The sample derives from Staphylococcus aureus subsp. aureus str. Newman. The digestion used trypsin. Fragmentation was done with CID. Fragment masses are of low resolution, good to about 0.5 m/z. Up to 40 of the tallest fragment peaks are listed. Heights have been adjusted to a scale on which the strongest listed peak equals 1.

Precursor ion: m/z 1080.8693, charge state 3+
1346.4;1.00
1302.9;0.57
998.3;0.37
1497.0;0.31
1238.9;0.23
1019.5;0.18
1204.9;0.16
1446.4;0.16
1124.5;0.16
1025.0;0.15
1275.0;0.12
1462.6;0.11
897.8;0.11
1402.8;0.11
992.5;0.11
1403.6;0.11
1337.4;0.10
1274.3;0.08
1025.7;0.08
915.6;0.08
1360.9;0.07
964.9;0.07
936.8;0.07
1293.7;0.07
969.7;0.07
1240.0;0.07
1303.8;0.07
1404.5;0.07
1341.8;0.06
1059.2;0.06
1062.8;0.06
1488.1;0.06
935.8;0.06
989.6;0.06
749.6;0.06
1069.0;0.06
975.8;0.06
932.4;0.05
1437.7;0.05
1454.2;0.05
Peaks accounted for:
y10: 1204.9
y17++: 989.6
y18++ +A: 1025.0
y22++: 1238.9
y23++ +A: 1274.3
y24++ +G: 1302.9
y25++ +S: 1346.4
y25+++: 897.8
y26++ +L: 1402.8
y27++ +S: 1446.4
y28++ +T: 1497.0
y28+++: 998.3
b19++: 969.7
b28++: 1462.6
y24-H2O++: 1293.7
y25-H2O++: 1337.4
y28-H2O+++ or y28-NH3+++: 992.5
y20++ or b22-H2O++: 1124.5
Candidates:
1. TFTSLSGANDVVAHELTHGVTQETANLEYK(+8) [near certain, 99%]
Molecular formula: C134[13C]6H218N36[15N]2O50; Calculated monoisotopic mass: 3239.5826 Da; Backbone bonds with an ion: 12 of 29; Protein match: Neutral metalloproteinase (aur, A0A0H3KFC0); Position in protein: 339-368; Organism: Staphylococcus aureus; Precursor neutral mass: 3239.586 Da; Order taken from the database: T1-F2, N9-V12, H14-G19, T21-E28, Y29-K30